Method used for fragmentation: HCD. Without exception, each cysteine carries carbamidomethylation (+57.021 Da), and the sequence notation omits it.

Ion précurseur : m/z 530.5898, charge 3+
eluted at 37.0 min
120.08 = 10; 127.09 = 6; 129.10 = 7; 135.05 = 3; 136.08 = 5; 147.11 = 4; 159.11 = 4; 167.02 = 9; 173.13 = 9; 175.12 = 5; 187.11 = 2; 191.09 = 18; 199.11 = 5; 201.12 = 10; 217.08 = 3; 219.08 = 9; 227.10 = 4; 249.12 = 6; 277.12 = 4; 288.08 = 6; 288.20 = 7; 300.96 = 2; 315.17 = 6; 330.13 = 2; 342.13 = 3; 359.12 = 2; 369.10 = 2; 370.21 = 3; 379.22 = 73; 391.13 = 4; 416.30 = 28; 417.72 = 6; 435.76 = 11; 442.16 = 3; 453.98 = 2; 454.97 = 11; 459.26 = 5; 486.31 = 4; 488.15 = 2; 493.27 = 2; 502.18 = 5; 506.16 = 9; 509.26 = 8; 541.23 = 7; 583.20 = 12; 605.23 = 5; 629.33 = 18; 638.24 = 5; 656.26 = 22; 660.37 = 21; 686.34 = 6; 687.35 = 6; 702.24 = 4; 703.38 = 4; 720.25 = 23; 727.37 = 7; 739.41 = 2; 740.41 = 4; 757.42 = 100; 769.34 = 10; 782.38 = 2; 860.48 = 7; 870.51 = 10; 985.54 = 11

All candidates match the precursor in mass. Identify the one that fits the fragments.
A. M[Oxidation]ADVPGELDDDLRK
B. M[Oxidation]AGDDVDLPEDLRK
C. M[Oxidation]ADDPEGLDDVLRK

Option B, M[Oxidation]AGDDVDLPEDLRK. b and y ions that find a matching peak: 4 for A, 15 for B and 4 for C.

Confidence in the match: 99%
Peaks accounted for:
y6+: 757.42
y6++: 379.22
y3+: 416.30
b7+: 720.25
b7-CH4SO+: 656.26
y5+: 660.37
a2+: 191.09
y8+: 985.54
y7++: 435.76
y7+: 870.51
b8-CH4SO+: 769.34
b5+: 506.16
b2+: 219.08
precursor-CH4SO+++: 509.26
y1-H2O+: 129.10
b6-CH4SO+: 541.23
GDD internal: 288.08
y12++: 686.34
PE-CO internal: 199.11
b6+: 605.23
b4+: 391.13
PE internal: 227.10
y1+: 147.11
b7-H2O+: 702.24
PED internal: 342.13
y6-H2O++: 370.21
b5-CH4SO+: 442.16
AGDD internal: 359.12
y6-H2O+: 739.41
DDV internal: 330.13
y8++: 493.27
b5-H2O+: 488.15